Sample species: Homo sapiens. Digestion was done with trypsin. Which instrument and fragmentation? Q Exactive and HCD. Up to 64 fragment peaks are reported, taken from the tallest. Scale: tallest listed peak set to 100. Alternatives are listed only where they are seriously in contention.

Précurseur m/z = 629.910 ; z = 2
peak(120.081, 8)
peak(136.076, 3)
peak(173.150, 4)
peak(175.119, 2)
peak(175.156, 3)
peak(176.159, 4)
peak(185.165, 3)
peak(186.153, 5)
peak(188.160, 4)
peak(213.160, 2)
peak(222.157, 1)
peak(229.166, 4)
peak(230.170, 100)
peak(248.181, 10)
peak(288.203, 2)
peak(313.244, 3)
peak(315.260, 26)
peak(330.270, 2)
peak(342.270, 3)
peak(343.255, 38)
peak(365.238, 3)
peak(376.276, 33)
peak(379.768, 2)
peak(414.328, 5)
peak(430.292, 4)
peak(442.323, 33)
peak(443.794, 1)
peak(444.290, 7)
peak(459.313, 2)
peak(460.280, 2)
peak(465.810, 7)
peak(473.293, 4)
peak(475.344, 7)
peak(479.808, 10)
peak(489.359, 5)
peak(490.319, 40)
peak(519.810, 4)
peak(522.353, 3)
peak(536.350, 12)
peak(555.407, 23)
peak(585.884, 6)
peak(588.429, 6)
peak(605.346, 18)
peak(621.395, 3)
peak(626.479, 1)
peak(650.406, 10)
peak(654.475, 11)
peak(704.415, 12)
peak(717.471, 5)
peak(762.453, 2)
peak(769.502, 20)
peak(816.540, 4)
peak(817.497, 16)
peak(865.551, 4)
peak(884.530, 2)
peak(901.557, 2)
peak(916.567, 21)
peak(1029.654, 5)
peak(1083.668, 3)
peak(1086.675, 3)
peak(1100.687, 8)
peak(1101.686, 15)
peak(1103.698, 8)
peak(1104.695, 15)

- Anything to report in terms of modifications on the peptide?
  Yes, the peptide carries a TMT 6/10/11-plex tag on the N-terminus and a TMT 6/10/11-plex tag on K7.

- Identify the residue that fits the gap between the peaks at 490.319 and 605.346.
  The interval measures 115.027 and matches aspartate (D), residue mass 115.027.

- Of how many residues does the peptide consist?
  Residue count: 7.

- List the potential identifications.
  - [+229.1629]-IVLVDNK[+229.1629] (very high)

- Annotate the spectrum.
  y1 = 376.276; y2 = 490.319; y3 = 605.346; y4 = 704.415; y5 = 817.497; y6 = 916.567; b1 = 343.255; b2 = 442.323; b3 = 555.407; b4 = 654.475; b5 = 769.502; y2-NH3 = 473.293; a1 = 315.260; a2 = 414.328; a4 = 626.479; precursor-NH3++ = 621.395; VL-CO internal = 185.165; VL internal = 213.160; cleaved tag = 230.170

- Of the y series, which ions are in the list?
  y1, y2, y3, y4, y5 and y6.

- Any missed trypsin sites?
  There are none.